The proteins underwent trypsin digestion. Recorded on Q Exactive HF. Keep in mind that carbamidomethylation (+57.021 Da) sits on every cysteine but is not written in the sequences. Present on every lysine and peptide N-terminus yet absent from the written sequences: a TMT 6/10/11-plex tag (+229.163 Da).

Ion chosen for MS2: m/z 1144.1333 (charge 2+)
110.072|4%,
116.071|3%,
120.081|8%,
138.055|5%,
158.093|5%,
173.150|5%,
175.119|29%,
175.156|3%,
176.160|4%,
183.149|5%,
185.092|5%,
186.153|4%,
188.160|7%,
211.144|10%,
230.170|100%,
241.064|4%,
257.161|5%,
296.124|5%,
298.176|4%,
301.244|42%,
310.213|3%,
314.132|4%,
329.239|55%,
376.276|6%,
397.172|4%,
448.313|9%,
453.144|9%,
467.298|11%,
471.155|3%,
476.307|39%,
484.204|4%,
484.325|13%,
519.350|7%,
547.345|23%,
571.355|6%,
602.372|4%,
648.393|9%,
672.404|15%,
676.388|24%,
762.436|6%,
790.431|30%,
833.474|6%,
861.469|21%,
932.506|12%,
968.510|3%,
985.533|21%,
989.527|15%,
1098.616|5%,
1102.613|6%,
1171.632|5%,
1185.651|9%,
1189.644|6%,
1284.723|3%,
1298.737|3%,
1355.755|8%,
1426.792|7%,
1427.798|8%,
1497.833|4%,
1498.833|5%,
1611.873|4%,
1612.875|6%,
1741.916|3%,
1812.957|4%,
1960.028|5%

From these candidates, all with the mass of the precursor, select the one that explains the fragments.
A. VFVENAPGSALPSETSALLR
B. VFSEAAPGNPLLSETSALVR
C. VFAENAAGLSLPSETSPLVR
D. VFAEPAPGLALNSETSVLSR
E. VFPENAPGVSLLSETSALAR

It's C: VFAENAAGLSLPSETSPLVR. Matched ions (b and y): 4 for A, 3 for B, 22 for C, 6 for D and 3 for E.

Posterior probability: 0.99
Explained peaks:
120.08,imm(F)
158.09,y1-NH3
175.12,y1
183.15,int LP-CO
185.09,int PS
211.14,int LP
230.17,whole tag
257.16,y2-NH3
296.12,int PSE-H2O
298.18,int SLP
301.24,a1
310.21,int PLV
314.13,int PSE
329.24,b1
448.31,a2
467.30,y4-NH3
476.31,b2
484.33,y4
519.35,a3
547.35,b3
571.36,y5
648.39,a4
672.40,y6
676.39,b4
762.44,a5
790.43,b5
833.47,a6
861.47,b6
932.51,b7
968.51,y9-NH3
985.53,y9
989.53,b8
1098.62,y10
1102.61,b9
1171.63,b10-H2O
1185.65,y11
1189.64,b10
1284.72,b11-H2O
1298.74,y12
1355.76,y13
1426.79,y14
1427.80,y14 iso1
1497.83,y15
1498.83,y15 iso1
1611.87,y16
1612.88,y16 iso1